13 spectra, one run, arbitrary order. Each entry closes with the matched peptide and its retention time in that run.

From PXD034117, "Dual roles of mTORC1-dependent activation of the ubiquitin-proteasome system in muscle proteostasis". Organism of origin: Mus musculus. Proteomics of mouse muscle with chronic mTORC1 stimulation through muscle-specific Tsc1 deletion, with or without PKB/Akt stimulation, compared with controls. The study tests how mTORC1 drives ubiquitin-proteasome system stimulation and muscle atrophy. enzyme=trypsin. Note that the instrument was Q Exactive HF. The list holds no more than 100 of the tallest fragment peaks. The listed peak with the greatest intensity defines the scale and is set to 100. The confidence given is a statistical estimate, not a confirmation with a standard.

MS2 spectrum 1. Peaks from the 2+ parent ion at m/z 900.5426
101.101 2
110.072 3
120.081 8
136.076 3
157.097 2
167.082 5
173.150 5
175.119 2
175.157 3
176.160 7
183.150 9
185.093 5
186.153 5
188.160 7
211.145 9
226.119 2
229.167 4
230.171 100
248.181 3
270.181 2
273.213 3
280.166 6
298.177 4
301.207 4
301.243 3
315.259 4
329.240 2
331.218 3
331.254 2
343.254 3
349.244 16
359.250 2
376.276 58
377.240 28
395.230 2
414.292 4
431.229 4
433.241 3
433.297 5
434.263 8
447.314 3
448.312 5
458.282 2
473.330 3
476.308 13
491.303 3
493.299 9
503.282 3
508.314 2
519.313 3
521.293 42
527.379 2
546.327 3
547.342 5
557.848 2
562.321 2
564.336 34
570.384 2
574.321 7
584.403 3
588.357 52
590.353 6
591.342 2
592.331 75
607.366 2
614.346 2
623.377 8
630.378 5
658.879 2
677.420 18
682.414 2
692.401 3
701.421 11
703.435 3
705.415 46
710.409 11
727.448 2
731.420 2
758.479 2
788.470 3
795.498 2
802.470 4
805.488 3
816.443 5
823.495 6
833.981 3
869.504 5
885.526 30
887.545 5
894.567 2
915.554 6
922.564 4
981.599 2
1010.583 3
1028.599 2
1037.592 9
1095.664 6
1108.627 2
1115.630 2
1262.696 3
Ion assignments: immonium F (120.08), int PS-CO (157.10), int PS-H2O (167.08), int IP-CO (183.15), int PS (185.09), int IP (211.15), intact tag (230.17), int IPS-H2O (280.17), int IPS (298.18), a1 (349.24), y1-NH3 (359.25), y1 (376.28), b1 (377.24), int PIPS (395.23), b2 (434.26), y2 (491.30), a3 (493.30), b3-H2O (503.28), int PIPSL (508.31), b3 (521.29), a4 (564.34), b4-H2O (574.32), y3 (588.36), b4 (592.33), a5 (677.42), b5 (705.42), y5 (788.47), b6 (802.47), y6 (885.53), b7 (915.55), y8 (1095.66)
Leading candidate: (tmt)-FGSAIPIPSLPDK(tmt) 0.99
RT: 80.6 min

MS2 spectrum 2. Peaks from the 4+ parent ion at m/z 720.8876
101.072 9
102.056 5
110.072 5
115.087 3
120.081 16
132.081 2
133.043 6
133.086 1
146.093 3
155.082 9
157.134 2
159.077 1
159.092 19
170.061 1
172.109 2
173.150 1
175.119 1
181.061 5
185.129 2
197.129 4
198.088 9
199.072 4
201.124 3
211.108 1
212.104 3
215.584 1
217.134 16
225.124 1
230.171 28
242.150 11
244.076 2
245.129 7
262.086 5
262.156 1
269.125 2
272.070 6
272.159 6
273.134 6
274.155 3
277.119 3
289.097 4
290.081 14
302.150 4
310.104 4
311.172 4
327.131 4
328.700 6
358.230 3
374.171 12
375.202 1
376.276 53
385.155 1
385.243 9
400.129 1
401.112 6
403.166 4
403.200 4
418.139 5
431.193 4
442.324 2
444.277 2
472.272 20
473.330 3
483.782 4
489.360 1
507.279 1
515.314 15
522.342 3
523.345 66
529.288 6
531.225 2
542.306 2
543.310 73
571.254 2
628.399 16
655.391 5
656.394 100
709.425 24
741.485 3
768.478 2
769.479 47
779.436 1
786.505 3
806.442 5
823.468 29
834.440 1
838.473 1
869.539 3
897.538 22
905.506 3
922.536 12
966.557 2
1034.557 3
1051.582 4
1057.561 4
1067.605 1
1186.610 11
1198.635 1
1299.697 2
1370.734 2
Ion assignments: immonium Q (101.07), immonium E (102.06), immonium F (120.08), immonium C(cam) (133.04), int GP (155.08), int AL-CO (157.13), int GT (159.08), immonium W (159.09), int AL (185.13), int PF-CO (217.13), intact tag (230.17), int LQ (242.15), int PF (245.13), int C(cam)E-CO (262.09), int C(cam)E-H2O (272.07), int FE (277.12), int QC(cam) (289.10), int C(cam)E (290.08), int GPF (302.15), b2 (358.23), int PFE (374.17), y1 (376.28), int C(cam)EI-H2O (385.16), int QC(cam)E-H2O (400.13), int C(cam)EI (403.17), int TGPF (403.20), int QC(cam)E (418.14), int GPFE (431.19), a3 (444.28), b3 (472.27), a4 (515.31), y2 (523.35), int LQC(cam)E (531.23), b4 (543.31), a5 (628.40), b5 (656.39), y3 (709.43), a6 (741.49), b6 (769.48), y4-NH3 (806.44), y4 (823.47), a7 (869.54), b7 (897.54), y5-NH3 (905.51), y5 (922.54), y6-NH3 (1034.56), y6 (1051.58), b8 (1057.56), b9 (1186.61), b10 (1299.70), b11 (1370.73)
Leading candidate: (tmt)-GANALLQC(cam)EIAGTGPFEVNWFK(tmt) 0.99
RT: 92.1 min

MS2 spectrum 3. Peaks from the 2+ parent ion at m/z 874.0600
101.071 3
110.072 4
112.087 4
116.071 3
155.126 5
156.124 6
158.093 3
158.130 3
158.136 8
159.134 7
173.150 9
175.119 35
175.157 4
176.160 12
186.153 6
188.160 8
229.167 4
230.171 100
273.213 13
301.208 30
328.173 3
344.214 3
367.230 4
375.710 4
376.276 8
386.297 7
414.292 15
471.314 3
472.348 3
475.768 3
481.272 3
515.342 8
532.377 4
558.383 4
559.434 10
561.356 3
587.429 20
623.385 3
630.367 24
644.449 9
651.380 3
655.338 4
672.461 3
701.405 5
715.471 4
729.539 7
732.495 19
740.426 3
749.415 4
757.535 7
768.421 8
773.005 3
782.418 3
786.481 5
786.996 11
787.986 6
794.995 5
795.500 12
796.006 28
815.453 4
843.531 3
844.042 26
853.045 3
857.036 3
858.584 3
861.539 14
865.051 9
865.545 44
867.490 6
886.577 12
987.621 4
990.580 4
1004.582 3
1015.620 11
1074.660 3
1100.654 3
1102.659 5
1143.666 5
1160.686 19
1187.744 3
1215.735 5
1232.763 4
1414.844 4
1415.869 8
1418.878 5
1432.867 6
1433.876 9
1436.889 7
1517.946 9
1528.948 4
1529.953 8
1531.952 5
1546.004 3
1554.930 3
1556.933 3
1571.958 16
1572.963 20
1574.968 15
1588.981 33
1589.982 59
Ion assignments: immonium R-NH3 (112.09), y1-NH3 (158.09), y1 (175.12), intact tag (230.17), y2 (532.38), int SLK(tmt) (558.38), a1 (559.43), b1 (587.43), b2 (644.45), y4-NH3 (715.47), a3 (729.54), y4 (732.50), b3 (757.54), b8^2 (787.00), y5-H2O (843.53), a4 (858.58), y5 (861.54), precursor-H2O^2 (865.05), precursor-NH3^2 (865.55), b4 (886.58), a5 (987.62), y6 (990.58), b5 (1015.62), a6 (1074.66), b6 (1102.66), y8-NH3 (1143.67), y8 (1160.69), a7 (1187.74), b7 (1215.74)
Leading candidate: (tmt)-K(tmt)GIEESLK(tmt)R 0.99
RT: 30.3 min

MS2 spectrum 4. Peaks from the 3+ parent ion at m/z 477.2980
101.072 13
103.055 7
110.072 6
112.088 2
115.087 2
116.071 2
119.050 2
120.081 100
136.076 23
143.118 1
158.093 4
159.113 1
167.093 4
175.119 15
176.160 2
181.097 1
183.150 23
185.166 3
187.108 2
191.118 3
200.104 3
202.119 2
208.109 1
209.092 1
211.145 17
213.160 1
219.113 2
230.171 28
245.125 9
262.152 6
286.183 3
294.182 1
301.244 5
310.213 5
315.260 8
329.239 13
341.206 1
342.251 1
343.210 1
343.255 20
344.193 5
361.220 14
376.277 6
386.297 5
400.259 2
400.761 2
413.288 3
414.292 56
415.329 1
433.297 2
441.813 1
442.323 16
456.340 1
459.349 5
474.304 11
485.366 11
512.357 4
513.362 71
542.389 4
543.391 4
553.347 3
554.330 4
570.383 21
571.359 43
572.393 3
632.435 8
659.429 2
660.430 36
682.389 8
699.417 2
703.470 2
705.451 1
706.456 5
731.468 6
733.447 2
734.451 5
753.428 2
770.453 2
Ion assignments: immonium Q (101.07), immonium R-NH3 (112.09), immonium F (120.08), y1-NH3 (158.09), int VS-CO (159.11), y1 (175.12), int PI-CO (183.15), int IV-CO (185.17), int VS (187.11), int FA-CO (191.12), int AQ (200.10), int PI (211.15), int IV (213.16), int FA (219.11), intact tag (230.17), y2-NH3 (245.13), y2 (262.15), y5^2 (286.18), int PIV (310.21), a1 (315.26), y6-H2O^2 (341.21), y3-H2O (343.21), b1 (343.26), y3-NH3 (344.19), y3 (361.22), a2 (386.30), b2 (414.29), y4 (474.30), a3 (485.37), b3 (513.36), y5-H2O (553.35), y5-NH3 (554.33), y5 (571.36), a4 (632.44), b4 (660.43), y6-NH3 (682.39), y6 (699.42), a5 (703.47), b5 (731.47), y7-NH3 (753.43), y7 (770.45)
Leading candidate: (tmt)-LAVFAQPIVSR 0.99
RT: 67.6 min

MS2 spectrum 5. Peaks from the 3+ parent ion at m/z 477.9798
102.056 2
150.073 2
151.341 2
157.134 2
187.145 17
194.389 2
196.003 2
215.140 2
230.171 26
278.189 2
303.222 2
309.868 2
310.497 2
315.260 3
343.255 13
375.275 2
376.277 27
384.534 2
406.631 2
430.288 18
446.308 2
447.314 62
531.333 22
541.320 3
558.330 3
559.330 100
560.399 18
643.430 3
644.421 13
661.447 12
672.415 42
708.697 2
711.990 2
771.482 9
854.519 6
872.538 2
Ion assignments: immonium E (102.06), int TL-CO (187.15), int TL (215.14), intact tag (230.17), a1 (315.26), b1 (343.26), y1 (376.28), b2 (430.29), y2 (447.31), a3 (531.33), b3-H2O (541.32), b3 (559.33), y3 (560.40), y4-H2O (643.43), y4-NH3 (644.42), y4 (661.45), b4 (672.42), b5 (771.48), b6-H2O (854.52), b6 (872.54)
Leading candidate: (tmt)-LSEIVTLAK(tmt) 0.99
RT: 71.7 min

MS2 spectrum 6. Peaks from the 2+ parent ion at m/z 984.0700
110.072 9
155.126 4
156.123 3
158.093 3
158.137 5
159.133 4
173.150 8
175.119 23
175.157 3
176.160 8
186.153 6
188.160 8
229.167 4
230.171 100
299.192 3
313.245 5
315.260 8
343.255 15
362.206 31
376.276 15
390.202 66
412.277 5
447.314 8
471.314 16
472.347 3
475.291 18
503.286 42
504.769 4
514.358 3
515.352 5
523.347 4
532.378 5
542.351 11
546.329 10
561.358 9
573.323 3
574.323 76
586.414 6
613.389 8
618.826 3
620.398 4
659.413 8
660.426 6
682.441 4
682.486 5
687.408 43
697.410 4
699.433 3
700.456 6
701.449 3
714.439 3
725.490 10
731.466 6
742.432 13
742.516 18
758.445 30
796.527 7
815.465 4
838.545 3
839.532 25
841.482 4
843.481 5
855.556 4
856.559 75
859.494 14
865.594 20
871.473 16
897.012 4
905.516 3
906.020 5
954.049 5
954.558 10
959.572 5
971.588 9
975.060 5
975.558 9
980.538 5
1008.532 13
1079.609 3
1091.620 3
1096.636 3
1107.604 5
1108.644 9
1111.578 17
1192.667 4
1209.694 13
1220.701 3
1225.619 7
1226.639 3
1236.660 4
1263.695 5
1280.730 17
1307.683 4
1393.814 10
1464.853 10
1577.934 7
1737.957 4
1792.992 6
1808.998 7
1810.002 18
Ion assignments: immonium H (110.07), y1-NH3 (158.09), y1 (175.12), intact tag (230.17), a1 (362.21), b1 (390.20), a2 (475.29), b2 (503.29), y2-NH3 (515.35), y2 (532.38), a3 (546.33), b3 (574.32), a4 (659.41), b4 (687.41), y10^2 (697.41), y4-NH3 (725.49), y4 (742.52), b5 (758.45), y5-NH3 (839.53), b6-H2O (841.48), y5 (856.56), b6 (859.49), b12^2 (897.01), y6-NH3 (954.56), y6 (971.59), precursor-H2O^2 (975.06), precursor-NH3^2 (975.56), y7-NH3 (1091.62), y7 (1108.64), b8 (1111.58), y8-NH3 (1192.67), y8 (1209.69), b9 (1225.62), y9-NH3 (1263.70), y9 (1280.73), y10 (1393.81), y11 (1464.85), y12 (1577.93)
Leading candidate: (tmt)-C(cam)LALATHDNPLK(tmt)R 0.99
RT: 39.0 min

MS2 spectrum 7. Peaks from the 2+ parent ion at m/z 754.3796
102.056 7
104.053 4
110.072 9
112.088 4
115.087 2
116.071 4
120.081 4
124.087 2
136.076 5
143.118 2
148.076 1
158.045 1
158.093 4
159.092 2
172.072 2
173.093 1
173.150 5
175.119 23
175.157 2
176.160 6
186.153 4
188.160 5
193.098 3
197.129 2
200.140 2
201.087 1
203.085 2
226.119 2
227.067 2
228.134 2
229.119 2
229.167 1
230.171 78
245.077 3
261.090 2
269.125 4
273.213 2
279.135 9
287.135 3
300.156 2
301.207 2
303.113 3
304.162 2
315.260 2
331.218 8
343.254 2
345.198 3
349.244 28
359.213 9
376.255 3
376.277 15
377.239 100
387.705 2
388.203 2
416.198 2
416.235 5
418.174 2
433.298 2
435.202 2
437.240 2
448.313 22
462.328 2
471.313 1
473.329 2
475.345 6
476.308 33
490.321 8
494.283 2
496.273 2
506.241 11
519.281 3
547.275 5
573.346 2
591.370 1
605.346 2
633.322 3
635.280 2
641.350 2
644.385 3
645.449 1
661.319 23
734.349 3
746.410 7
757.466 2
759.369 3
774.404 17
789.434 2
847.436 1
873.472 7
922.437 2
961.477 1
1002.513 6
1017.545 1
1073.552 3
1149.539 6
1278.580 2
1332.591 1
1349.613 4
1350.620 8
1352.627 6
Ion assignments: immonium E (102.06), immonium M (104.05), immonium R-NH3 (112.09), y1-NH3 (158.09), y1 (175.12), intact tag (230.17), y2-NH3 (287.14), int VEA (300.16), int GMN (303.11), y2 (304.16), a1 (331.22), b1 (359.21), int GMNI (416.20), b2 (416.24), y3-NH3 (418.17), y3 (435.20), y4 (506.24), a3 (519.28), b3 (547.28), a4 (633.32), y5 (635.28), b4 (661.32), y6 (734.35), a5 (746.41), b5 (774.40), y7 (847.44), b6 (873.47), y8 (961.48), b7 (1002.51), b8 (1073.55), y10 (1149.54)
Leading candidate: (tmt)-EGMNIVEAMER 0.99
RT: 60.4 min

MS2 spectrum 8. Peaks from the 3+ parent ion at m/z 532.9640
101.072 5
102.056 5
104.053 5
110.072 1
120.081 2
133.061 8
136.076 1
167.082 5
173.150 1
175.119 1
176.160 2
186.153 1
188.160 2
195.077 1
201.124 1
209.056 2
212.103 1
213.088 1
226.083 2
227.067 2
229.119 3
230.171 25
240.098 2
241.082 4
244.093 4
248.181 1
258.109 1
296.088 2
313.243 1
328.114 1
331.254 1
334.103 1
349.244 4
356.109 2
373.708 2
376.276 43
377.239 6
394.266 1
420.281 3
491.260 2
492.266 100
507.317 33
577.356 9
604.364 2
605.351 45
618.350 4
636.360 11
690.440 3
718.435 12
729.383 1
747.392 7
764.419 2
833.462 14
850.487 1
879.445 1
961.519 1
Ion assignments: immonium Q (101.07), immonium E (102.06), immonium M (104.05), immonium F (120.08), int DI-CO (201.12), int DI (229.12), intact tag (230.17), int QE-H2O (240.10), int DQ (244.09), int QE (258.11), a1 (349.24), y4-H2O^2 (373.71), y1 (376.28), b1 (377.24), b2 (492.27), y2 (507.32), a3 (577.36), b3 (605.35), y3-H2O (618.35), y3 (636.36), a4 (690.44), b4 (718.44), y4-NH3 (747.39), y4 (764.42), b5 (833.46), y5 (879.45), b6 (961.52)
Leading candidate: (tmt)-FDILDQEMK(tmt) 0.99
RT: 75.4 min

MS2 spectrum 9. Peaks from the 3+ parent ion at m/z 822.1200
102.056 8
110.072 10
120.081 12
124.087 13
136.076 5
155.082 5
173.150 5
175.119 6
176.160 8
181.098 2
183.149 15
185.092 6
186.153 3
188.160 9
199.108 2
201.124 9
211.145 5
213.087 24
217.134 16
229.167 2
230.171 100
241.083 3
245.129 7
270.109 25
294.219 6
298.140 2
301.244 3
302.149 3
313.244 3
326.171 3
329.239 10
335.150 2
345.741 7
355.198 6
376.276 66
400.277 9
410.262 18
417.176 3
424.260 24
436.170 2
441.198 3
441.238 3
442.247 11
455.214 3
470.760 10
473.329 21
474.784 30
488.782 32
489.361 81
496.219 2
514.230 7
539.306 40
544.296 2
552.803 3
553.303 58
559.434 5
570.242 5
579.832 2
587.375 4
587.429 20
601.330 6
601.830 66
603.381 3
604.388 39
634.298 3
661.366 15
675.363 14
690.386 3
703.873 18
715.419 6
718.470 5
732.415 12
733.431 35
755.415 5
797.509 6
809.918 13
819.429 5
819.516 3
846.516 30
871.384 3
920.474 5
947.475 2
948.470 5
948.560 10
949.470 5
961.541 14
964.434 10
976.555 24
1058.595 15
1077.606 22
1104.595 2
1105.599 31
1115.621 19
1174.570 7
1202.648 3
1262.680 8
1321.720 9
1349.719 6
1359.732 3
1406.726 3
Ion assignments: immonium E (102.06), immonium F (120.08), int GP (155.08), int PD-CO (185.09), int PD (213.09), int PF-CO (217.13), intact tag (230.17), int PF (245.13), int GPD (270.11), b1^2 (294.22), int PFG (302.15), int PDL (326.17), y1 (376.28), int FGPD (417.18), b3^2 (424.26), int PDLE (455.21), b4^2 (488.78), y2 (489.36), int PFGPD (514.23), b5-H2O^2 (544.30), b5^2 (553.30), a1 (559.43), int PDLED (570.24), b1 (587.43), b6^2 (601.83), y3 (604.39), b7^2 (675.36), b8^2 (703.87), y4-H2O (715.42), b2 (718.47), y4 (733.43), b10^2 (809.92), a3 (819.52), y5 (846.52), a4 (948.56), y6 (961.54), b4 (976.56), y7 (1058.60), a5 (1077.61), b5 (1105.60), y8 (1115.62), b6 (1202.65), y9 (1262.68), a7 (1321.72), b7 (1349.72), y10 (1359.73)
Leading candidate: (tmt)-K(tmt)MEEEPFGPDLEDLK(tmt) 0.99
RT: 71.6 min

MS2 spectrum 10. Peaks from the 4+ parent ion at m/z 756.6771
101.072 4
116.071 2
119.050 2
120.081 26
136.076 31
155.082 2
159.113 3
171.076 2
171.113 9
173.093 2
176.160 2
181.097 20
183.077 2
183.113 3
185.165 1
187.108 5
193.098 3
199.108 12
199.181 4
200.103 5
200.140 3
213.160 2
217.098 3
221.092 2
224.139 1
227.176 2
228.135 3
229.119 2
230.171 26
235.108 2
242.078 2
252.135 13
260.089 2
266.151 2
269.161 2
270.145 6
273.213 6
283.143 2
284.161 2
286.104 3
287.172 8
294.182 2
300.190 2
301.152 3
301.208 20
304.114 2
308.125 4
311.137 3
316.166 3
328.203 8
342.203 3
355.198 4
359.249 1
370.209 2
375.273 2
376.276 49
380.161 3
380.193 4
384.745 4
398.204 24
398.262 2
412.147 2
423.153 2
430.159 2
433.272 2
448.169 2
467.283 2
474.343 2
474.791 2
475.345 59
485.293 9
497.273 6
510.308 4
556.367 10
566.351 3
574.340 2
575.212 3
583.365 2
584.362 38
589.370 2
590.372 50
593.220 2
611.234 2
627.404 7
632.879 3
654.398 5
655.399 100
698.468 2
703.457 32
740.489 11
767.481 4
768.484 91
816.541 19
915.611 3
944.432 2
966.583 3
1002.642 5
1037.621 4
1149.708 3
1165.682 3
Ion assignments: immonium Q (101.07), immonium F (120.08), immonium Y (136.08), int TA-H2O (155.08), int SV-CO (159.11), int VA (171.11), int TA (173.09), int PT-H2O (181.10), int VL-CO (185.17), int SV (187.11), int GY-CO (193.10), int PT (199.11), int LL-CO (199.18), int AQ (200.10), int QV-CO (200.14), int VL (213.16), int FS-H2O (217.10), int GY (221.09), int LL (227.18), int QV (228.14), int LD (229.12), intact tag (230.17), int FS (235.11), int DSG-H2O (242.08), int PTA-H2O (252.14), int DSG (260.09), int PSV-H2O (266.15), int PTA (270.15), a1 (273.21), int TAQ-H2O (283.14), int PSV (284.16), int STD-H2O (286.10), int SVL (300.19), int TAQ (301.15), b1 (301.21), int STD (304.11), int SGY (308.13), int LLD (342.20), int PSVA (355.20), y1-NH3 (359.25), y1 (376.28), int PTAQ (398.20), b2 (398.26), int DSGY (423.15), b3-H2O (467.28), y2 (475.35), b3 (485.29), int PTAQV (497.27), a4 (556.37), b4-H2O (566.35), b4 (584.36), y3 (590.37), a5 (627.40), b5 (655.40), y4 (703.46), a6 (740.49), b6 (768.48), y5 (816.54), y6 (915.61), b8 (966.58), y7 (1002.64), b9 (1037.62), y8 (1149.71), b10 (1165.68)
Leading candidate: (tmt)-APSVALPTAQVSTDSGYFSVLLDVK(tmt) 0.99
RT: 92.4 min

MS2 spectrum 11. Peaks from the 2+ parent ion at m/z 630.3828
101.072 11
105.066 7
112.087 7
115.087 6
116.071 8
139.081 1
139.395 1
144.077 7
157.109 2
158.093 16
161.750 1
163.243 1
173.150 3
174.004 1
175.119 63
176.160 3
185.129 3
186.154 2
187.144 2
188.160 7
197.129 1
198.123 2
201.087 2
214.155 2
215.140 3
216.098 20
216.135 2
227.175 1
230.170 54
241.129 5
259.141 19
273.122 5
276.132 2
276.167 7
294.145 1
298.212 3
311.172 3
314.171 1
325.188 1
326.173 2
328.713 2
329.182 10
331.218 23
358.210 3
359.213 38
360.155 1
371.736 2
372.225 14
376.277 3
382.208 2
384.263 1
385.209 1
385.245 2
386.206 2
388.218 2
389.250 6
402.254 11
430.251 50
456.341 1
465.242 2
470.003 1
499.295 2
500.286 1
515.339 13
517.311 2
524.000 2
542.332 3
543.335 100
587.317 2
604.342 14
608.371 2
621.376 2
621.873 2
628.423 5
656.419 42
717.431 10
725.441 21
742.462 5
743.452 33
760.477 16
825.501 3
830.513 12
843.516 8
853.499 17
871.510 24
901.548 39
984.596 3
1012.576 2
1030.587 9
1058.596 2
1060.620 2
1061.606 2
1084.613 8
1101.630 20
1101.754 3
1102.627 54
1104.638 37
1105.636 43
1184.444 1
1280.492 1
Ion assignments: immonium Q (101.07), immonium R-NH3 (112.09), y1-H2O (157.11), y1-NH3 (158.09), y1 (175.12), int AL (185.13), int LT-CO (187.14), int LT-H2O (197.13), int LT (215.14), int SQ (216.10), int LI (227.18), intact tag (230.17), y2-NH3 (259.14), y2 (276.17), int ALI (298.21), int ISQ-H2O (311.17), int ISQ (329.18), a1 (331.22), b1 (359.21), y3-NH3 (372.23), int ALIS (385.25), y3 (389.25), a2 (402.25), b2 (430.25), y4-H2O (499.30), y4-NH3 (500.29), a3 (515.34), y4 (517.31), b3 (543.34), y5-NH3 (587.32), y5 (604.34), precursor-H2O^2 (621.38), precursor-NH3^2 (621.87), a4 (628.42), b4 (656.42), y6 (717.43), b5-H2O (725.44), b5 (743.45), y7 (830.51), a6 (843.52), b6-H2O (853.50), b6 (871.51), y8 (901.55), b7 (984.60)
Leading candidate: (tmt)-EALISQLTR 0.99
RT: 59.9 min

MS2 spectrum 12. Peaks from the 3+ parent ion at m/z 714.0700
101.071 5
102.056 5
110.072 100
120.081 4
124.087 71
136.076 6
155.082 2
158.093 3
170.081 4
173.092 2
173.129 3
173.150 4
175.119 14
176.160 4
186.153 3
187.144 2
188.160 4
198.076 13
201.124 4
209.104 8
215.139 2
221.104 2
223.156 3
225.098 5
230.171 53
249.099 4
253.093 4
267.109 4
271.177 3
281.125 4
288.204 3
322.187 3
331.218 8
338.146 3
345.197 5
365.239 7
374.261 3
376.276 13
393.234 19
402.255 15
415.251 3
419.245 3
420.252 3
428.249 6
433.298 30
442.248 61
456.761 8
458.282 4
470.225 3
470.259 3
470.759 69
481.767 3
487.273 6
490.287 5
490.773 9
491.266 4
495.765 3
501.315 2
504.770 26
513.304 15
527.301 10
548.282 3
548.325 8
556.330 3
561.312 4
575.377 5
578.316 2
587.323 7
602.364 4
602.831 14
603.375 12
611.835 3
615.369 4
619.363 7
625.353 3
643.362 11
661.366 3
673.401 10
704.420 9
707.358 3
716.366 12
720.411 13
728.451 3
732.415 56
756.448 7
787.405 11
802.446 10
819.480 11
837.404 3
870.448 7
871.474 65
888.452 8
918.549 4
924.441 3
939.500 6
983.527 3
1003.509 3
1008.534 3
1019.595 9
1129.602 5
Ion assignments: immonium H (110.07), intact tag (230.17), b1 (331.22), a2 (374.26), y1 (376.28), b2 (402.26), y2 (433.30), int PGSLD (470.23), b8-H2O^2 (495.77), b8^2 (504.77), y3 (548.33), b4 (556.33), b9^2 (561.31), b10-H2O^2 (602.83), b10^2 (611.84), a5 (615.37), y4 (619.36), b5-H2O (625.35), b5 (643.36), b11^2 (661.37), y5 (720.41), a6 (728.45), b6 (756.45), y6-NH3 (802.45), y6 (819.48), b7 (871.47), y7 (918.55), b8 (1008.53), y8 (1019.60)
Leading candidate: (tmt)-TAPGSLDHITVVTADGK(tmt) 0.90
RT: 50.8 min

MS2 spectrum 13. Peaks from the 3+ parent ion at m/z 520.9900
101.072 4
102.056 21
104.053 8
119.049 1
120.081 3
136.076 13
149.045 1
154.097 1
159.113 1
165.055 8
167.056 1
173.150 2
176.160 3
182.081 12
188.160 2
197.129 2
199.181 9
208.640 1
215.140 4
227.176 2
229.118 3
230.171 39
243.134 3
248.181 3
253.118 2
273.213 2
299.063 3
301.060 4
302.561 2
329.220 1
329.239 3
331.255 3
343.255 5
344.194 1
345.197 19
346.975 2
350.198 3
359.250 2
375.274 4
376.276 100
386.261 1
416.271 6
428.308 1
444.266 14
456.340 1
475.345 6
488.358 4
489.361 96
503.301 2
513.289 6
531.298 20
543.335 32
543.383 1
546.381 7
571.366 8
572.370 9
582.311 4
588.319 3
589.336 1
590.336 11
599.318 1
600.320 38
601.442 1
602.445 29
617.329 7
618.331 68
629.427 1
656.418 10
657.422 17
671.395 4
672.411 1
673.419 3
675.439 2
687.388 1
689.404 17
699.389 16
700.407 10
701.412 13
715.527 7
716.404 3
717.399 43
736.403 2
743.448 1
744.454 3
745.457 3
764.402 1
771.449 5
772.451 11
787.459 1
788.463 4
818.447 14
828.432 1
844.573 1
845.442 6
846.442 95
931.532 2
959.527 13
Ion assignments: immonium E (102.06), int LL-CO (199.18), int EL-CO (215.14), int LL (227.18), int VE (229.12), intact tag (230.17), int EL (243.13), b1 (345.20), y1-NH3 (359.25), y1 (376.28), a2 (416.27), b2 (444.27), y2 (489.36), a3 (503.30), b3-H2O (513.29), b3 (531.30), a4 (590.34), b4-H2O (600.32), y3 (602.45), b4 (618.33), a5 (689.40), b5-H2O (699.39), y4 (715.53), b5 (717.40), a6 (818.45), b6-H2O (828.43), y5 (844.57), b6 (846.44), a7 (931.53), b7 (959.53)
Leading candidate: (tmt)-DVSSVELLLK(tmt) 0.90
RT: 77.8 min